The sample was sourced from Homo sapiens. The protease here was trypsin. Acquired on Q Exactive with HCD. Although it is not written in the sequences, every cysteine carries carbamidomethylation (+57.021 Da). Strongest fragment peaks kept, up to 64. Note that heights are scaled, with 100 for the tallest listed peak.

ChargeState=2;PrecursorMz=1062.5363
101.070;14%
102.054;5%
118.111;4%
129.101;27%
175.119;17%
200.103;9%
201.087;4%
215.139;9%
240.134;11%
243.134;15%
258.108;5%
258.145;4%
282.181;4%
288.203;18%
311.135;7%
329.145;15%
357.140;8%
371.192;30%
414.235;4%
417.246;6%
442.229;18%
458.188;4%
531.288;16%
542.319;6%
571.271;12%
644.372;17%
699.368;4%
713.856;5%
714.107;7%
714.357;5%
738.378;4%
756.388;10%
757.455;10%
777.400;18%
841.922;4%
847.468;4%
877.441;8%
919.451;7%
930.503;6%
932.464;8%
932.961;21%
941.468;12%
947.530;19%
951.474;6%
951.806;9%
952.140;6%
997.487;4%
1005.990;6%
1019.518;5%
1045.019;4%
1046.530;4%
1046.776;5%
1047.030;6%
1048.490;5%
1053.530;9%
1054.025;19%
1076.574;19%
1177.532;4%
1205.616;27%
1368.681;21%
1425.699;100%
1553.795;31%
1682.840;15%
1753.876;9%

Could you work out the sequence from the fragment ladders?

For the precursor at m/z 1062.5363 in charge state 2+, the neutral mass is 2123.058 Da.

y series, C-terminal end first, starting from the mass of water plus a proton (19.018):
y1 175.119: +156.101 = R
y2 288.203: +113.084 = L/I
y3 417.246: +129.043 = E
y4 531.288: +114.042 = N
y5 644.372: +113.084 = L/I
y6 757.455: +113.083 = L/I
y7 947.530: +190.075 = W(+3.99)
y8 1076.574: +129.044 = E
y9 1205.616: +129.042 = E
y10 1368.681: +163.065 = Y
y11 1425.699: +57.018 = G
y12 1553.795: +128.096 = K
y13 1682.840: +129.045 = E
y14 1753.876: +71.036 = A
Final y -> MH+: 370.19 = a gap (residues unknown)

b-ion series, N-terminus onward, starting at 1.007 (a proton):
b2 243.134: +242.127 = possibly E + L/I, or K + N
b3 371.192: +128.058 = Q
b4 442.229: +71.037 = A
b5 571.271: +129.042 = E
b6 699.368: +128.097 = K
b7 756.388: +57.020 = G
b8 919.451: +163.063 = Y
b9 1048.490: +129.039 = E
b10 1177.532: +129.042 = E

So far the sequence reads [gap 242.127]QAEKGYEEW(+3.99)LLNELR, with masses in place of the unread parts. L is written for L/I.

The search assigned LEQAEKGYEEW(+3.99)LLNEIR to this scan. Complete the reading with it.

242.127 Da is LE, whose residues add up to 242.127.
Peptide mass: 2123.053 Da (calculated).

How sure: 0.90
Assignments:
| m/z | ion |
|---|---|
| 101.070 | immonium Q |
| 102.054 | immonium E |
| 175.119 | y1 |
| 200.103 | internal QA |
| 201.087 | internal AE |
| 215.139 | a2 |
| 240.134 | internal EK-18 |
| 243.134 | b2 |
| 258.108 | internal EQ |
| 258.145 | internal EK |
| 288.203 | y2 |
| 311.135 | internal EQA-18 |
| 329.145 | internal EQA |
| 371.192 | b3 |
| 414.235 | a4 |
| 417.246 | y3 |
| 442.229 | b4 |
| 458.188 | internal EQAE |
| 531.288 | y4 |
| 571.271 | b5 |
| 644.372 | y5 |
| 699.368 | b6 |
| 738.378 | b7-18 |
| 756.388 | b7 |
| 757.455 | y6 |
| 777.400 | y12(2+) |
| 841.922 | y13(2+) |
| 877.441 | y14(2+) |
| 919.451 | b8 |
| 930.503 | y7-17 |
| 932.464 | y15-18(2+) |
| 932.961 | y15-17(2+) |
| 941.468 | y15(2+) |
| 947.530 | y7 |
| 997.487 | y16-17(2+) |
| 1005.990 | y16(2+) |
| 1048.490 | b9 |
| 1053.530 | precursor-18(2+) |
| 1054.025 | precursor-17(2+) |
| 1076.574 | y8 |
| 1177.532 | b10 |
| 1205.616 | y9 |
| 1368.681 | y10 |
| 1425.699 | y11 |
| 1553.795 | y12 |
| 1682.840 | y13 |
| 1753.876 | y14 |